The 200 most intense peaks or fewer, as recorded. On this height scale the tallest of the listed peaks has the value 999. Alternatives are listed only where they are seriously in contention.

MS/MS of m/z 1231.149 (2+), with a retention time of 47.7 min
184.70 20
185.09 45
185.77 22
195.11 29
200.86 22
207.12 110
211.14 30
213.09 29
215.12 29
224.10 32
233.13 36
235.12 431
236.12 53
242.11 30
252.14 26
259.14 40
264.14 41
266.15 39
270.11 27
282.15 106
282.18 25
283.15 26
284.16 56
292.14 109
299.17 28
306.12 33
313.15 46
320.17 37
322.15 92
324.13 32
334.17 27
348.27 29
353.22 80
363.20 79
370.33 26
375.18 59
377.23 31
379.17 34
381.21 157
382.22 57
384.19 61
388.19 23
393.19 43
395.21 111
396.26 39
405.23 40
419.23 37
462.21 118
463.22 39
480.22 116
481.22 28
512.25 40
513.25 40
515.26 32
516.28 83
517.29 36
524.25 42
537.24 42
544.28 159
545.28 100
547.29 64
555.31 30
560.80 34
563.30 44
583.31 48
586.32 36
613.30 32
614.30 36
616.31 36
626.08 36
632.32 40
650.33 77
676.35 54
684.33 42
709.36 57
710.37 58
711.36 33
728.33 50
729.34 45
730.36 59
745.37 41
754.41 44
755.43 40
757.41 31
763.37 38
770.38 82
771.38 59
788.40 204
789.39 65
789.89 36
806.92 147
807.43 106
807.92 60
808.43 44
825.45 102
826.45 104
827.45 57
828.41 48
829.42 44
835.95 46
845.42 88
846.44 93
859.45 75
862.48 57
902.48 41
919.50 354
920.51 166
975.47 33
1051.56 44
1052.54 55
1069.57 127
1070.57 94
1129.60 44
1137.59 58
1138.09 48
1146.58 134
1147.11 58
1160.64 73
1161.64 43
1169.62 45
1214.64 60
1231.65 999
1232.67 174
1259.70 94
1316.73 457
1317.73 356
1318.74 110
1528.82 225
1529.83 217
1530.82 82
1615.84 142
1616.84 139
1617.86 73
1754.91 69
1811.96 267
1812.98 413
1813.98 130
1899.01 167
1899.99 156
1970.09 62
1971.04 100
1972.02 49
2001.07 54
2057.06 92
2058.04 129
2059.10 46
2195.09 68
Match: GIPHSASPVSPDGVQIPLK(cam)EYGR
P(correct): 90%
Chemical formula: C109H173N31O34; Explained intensity: 34%; Cleavages seen: 12 of 22; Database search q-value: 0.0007; Neutral mass: 2460.283 Da; Stretches of unproven order: G1-H4, S5-A6, P8-V9, P11-D12, Q15-I16, P17-L18, Y21-R23
Identified fragments: 395.21 [y3] | 524.25 [y4] | 709.36 [y5] | 919.50 [y7] | 1160.64 [y9] | 1259.70 [y10] | 1316.73 [y11] | 1528.82 [y13] | 1615.84 [y14] | 1811.96 [y16] | 1899.01 [y17] | 2057.06 [y19] | 405.23 [b4] | 563.30 [b6] | 650.33 [b7] | 846.44 [b9] | 215.12 [y2-NH3] | 902.48 [y7-NH3] | 1137.59 [y21-NH3++] | 632.32 [b7-H2O] | 377.23 [a4] | 266.15 [internal SPV-H2O] | 284.16 [internal SPV] | 322.15 [internal PHS] | 381.21 [internal PVSP] | 393.19 [internal PHSA] | 396.26 [internal PLK(cam)] | 480.22 [internal PHSAS] | 382.22 [internal PVSP isotope] | 481.22 [internal PHSAS isotope] | 920.51 [y7 isotope] | 1138.09 [y21-NH3++ isotope] | 1161.64 [y9 isotope] | 1317.73 [y11 isotope] | 1318.74 [y11 2nd isotope] | 1529.83 [y13 isotope] | 1616.84 [y14 isotope]

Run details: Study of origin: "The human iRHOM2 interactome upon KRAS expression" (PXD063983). This sample is of Homo sapiens origin. Experimental condition: material: cells (anti-HA immunoprecipitate); genotype: HA-iRhom2 wild type; treatment: KRAS G12V expression; medium: DMEM high glucose with 10% FBS; extract: anti-HA pull-down, on-bead tryptic digest. Enzyme: trypsin. Fragment spectra were generated by HCD and measured on Q Exactive.